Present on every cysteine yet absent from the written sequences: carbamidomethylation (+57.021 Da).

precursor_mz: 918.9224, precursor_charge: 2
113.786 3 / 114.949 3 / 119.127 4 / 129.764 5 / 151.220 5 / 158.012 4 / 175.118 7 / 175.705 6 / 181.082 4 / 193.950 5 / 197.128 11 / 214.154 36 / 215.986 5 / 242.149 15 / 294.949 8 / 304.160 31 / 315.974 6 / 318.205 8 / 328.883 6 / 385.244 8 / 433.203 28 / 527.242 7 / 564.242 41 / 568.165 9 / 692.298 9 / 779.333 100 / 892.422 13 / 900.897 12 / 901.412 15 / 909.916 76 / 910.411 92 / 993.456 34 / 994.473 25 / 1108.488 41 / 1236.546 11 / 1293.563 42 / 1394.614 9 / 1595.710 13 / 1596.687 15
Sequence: QLSNTGQDTISQMEER
Confidence: 99%
Alternative assignments: none close
Calculated mass: 1835.8320 Da | Share of listed intensity explained: 77% | Bonds covered: 13 of 15 | Protein match: C-type lectin domain family 1 member A (CLEC1A, Q8NC01) | Organism: Homo sapiens | Neutral mass: 1835.830 Da | Order not shown by the fragments: Q1-L2, S3-N4
Fragment matches: y6 (779.33), parent-NH3++ (910.41), parent-H2O++ (909.92), y11 (1293.56), y4 (564.24), y9 (1108.49), a2 (214.15), y8 (993.46), y2 (304.16), y3 (433.20), b2 (242.15), y7 (892.42), y10 (1236.55), y5 (692.30), y12 (1394.61), b5-NH3 (527.24), y1 (175.12)

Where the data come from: Sample species: Homo sapiens. Ion dissociation was performed by HCD.